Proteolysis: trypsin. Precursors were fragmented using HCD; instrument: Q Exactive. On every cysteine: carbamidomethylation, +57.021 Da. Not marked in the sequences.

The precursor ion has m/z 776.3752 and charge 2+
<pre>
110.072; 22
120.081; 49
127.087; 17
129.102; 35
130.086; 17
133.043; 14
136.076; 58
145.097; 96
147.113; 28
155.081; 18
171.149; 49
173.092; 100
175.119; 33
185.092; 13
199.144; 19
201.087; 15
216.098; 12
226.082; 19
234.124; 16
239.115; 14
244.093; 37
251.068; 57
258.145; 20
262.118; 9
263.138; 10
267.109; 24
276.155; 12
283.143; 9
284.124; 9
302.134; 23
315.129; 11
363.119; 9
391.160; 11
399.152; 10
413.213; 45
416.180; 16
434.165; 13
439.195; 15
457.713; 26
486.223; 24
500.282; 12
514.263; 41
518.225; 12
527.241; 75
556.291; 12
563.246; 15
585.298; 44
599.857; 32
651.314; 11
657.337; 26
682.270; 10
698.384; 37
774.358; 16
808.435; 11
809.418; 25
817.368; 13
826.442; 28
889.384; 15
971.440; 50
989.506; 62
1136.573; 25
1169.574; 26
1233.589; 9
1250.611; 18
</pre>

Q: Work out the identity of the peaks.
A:
110.07  imm(H)
120.08  imm(F)
129.10  y1-18
130.09  y1-17
136.08  imm(Y)
145.10  a2
147.11  y1
155.08  b2-18
173.09  b2
201.09  int(AE)
216.10  int(EN-28)
226.08  int(EN-18)
234.12  int(NF-28)
239.12  int(TH)
244.09  int(EN)
258.15  y2-18
262.12  int(NF)
267.11  int(HE)
276.16  y2
284.12  b3-18
302.13  b3
315.13  int(AEN)
391.16  int(ENF)
399.15  b4-17
413.21  y3
416.18  b4
439.20  int(FYQ)
514.26  y4
563.25  b5
585.30  y5
698.38  y6
808.44  y7-18
809.42  y7-17
826.44  y7
989.51  y8
1136.57  y9
1233.59  y10-17
1250.61  y10

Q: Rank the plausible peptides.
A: TAENFYQLATHEK, secure

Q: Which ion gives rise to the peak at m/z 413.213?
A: Assignment for m/z 413.213: y3, i.e. the last 3 residues (HEK), charge 1+.